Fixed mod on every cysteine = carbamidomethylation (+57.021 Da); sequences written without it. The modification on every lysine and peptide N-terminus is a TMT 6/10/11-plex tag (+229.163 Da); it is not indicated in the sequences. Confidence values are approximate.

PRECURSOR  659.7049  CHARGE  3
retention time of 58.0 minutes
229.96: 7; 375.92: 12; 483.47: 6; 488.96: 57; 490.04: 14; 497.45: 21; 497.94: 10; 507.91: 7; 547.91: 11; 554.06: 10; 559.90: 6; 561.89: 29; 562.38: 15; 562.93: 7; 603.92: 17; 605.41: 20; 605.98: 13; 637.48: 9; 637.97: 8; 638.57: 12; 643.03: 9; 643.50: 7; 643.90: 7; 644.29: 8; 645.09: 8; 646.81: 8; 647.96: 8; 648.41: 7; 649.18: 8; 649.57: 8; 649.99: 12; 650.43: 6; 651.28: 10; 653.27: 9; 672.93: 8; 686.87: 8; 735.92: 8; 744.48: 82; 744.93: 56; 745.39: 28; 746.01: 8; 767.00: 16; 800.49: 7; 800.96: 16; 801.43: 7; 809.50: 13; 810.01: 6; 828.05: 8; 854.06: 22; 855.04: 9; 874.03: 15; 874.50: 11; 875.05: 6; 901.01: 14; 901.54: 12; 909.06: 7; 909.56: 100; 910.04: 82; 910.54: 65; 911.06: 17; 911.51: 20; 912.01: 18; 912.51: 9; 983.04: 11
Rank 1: FKMEESYDLK
Chance of being right: 0.99
Other candidates: none found
Monoisotopic mass: 1976.0897 Da; Error: +1.6 ppm; Intensity explained: 31%; Bonds covered: 6 of 9; Protein: Serpin B4 (SERPINB4, P48594); Location: 287-296; Taxon: Homo sapiens; Stretches of unproven order: F1-E4
Fragment ions:
y1+	375.92
y2+	488.96
y2+ isotope	490.04
b4++	497.45
b5++	561.89
y3+	603.92
b6++	605.41
b7++	686.87
b8++	744.48
y4+	767.00
y9++ or b9++	800.96
y5+	854.06
y5+ isotope	855.04
y6+	983.04

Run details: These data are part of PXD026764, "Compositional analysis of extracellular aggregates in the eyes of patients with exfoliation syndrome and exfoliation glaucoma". Sample: Homo sapiens. Lens capsule and aqueous humor from cataract surgery patients with exfoliation syndrome or exfoliation glaucoma were compared with cataract controls using TMT proteomics. The aim was to define the composition of exfoliation material and find biomarkers. Experimental condition: material: lens capsule; fraction: 29% acetonitrile elution step. Protease: trypsin. Acquisition: CID on Orbitrap Fusion. Fragment masses are of low resolution, good to about 0.5 m/z.